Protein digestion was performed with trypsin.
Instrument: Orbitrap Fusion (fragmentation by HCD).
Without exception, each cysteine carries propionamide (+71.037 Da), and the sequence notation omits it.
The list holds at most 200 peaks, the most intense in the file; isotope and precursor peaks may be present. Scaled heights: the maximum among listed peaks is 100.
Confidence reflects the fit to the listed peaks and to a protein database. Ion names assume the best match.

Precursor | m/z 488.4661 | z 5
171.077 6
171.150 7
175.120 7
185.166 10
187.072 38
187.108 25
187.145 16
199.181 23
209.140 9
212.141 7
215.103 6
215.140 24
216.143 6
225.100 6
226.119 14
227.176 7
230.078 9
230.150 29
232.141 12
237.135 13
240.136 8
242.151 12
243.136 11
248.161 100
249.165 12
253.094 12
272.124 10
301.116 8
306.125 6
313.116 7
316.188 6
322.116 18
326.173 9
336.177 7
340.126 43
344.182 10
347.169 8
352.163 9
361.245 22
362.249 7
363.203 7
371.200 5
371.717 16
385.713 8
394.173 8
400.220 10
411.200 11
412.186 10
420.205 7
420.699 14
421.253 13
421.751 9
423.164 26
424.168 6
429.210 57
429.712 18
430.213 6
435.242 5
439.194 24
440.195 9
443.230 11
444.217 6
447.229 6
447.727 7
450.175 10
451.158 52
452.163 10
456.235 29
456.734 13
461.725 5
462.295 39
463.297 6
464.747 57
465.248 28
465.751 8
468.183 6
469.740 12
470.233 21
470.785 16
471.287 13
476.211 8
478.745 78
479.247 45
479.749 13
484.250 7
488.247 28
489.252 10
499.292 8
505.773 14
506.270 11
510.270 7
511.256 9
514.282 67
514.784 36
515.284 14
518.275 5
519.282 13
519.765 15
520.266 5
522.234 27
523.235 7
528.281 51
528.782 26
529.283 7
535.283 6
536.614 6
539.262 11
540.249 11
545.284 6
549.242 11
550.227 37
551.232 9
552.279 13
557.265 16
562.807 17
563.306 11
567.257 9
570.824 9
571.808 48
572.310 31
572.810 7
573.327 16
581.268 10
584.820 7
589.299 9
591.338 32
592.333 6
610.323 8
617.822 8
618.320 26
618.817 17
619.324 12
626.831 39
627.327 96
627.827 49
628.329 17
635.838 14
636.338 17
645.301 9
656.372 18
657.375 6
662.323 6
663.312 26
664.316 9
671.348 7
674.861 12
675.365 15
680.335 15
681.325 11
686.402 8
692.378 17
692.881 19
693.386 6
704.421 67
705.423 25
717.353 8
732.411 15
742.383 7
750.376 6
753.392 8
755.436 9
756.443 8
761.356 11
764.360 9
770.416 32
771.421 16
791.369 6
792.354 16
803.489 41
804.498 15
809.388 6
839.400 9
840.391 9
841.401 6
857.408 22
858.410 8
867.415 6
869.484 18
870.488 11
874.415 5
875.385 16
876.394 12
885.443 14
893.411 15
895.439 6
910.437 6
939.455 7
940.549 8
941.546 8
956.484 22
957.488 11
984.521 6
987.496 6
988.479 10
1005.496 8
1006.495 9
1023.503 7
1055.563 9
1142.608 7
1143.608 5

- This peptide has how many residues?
  It contains 22 residues.

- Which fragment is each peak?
  b2 187.072 | int DV-CO 187.108 | int TL-CO 187.145 | int HV-CO 209.140 | int DV 215.103 | int TL 215.140 | int TL M+1 216.143 | int DH-CO 225.100 | int DN 230.078 | y2-H2O 230.150 | int HV 237.135 | int LQ 242.151 | int IE 243.136 | y2 248.161 | y2 M+1 249.165 | int DH 253.094 | int GDV 272.124 | b3 301.116 | int TLT 316.188 | int SDH-H2O 322.116 | int IET-H2O 326.173 | int SDH 340.126 | int IET 344.182 | int DHV 352.163 | y3 361.245 | y3 M+1 362.249 | int KGDV 400.220 | b4-H2O 411.200 | b4-NH3 412.186 | b8-H2O++ 420.205 | b8-NH3++ 420.699 | b4 429.210 | b4 M+1 430.213 | int SDHV 439.194 | int SDHV M+1 440.195 | y4 462.295 | y4 M+1 463.297 | int DHVI 465.248 | int QSDH 468.183 | b9-H2O++ 469.740 | b9-NH3++ 470.233 | b9++ 478.745 | b9++ M+1 479.247 | b9++ M+2 479.749 | b10-NH3++ 519.765 | b10-NH3++ M+1 520.266 | b10++ 528.281 | b10++ M+1 528.782 | b10++ M+2 529.283 | b5-H2O 539.262 | b5 557.265 | y10-H2O++ 562.807 | y10-H2O++ M+1 563.306 | y10++ 571.808 | y10++ M+1 572.310 | y10++ M+2 572.810 | y5-H2O 573.327 | b11++ 584.820 | y5 591.338 | y11-H2O++ 626.831 | y11-NH3++ 627.327 | y11-NH3++ M+1 627.827 | y11-NH3++ M+2 628.329 | y11++ 635.838 | y11++ M+1 636.338 | y6 704.421 | y6 M+1 705.423 | b7 742.383 | y7 803.489 | y7 M+1 804.498 | b8-H2O 839.400 | b8-NH3 840.391 | b8-NH3 M+1 841.401 | b8 857.408 | b8 M+1 858.410 | b9-NH3 939.455 | y8 940.549 | y8 M+1 941.546 | b9 956.484 | b9 M+1 957.488 | y10 1142.608 | y10 M+1 1143.608

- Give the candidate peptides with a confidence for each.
    ADNKQKGDVVLQSDHVIETLTK, confident

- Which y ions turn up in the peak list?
  y2, y3, y4, y5, y6, y7, y8, y10 and y11.

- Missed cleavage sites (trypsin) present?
  2, C-terminal to K4 and K6.

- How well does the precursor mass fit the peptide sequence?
  theoretical_mz=488.4635; error=+5.3 ppm.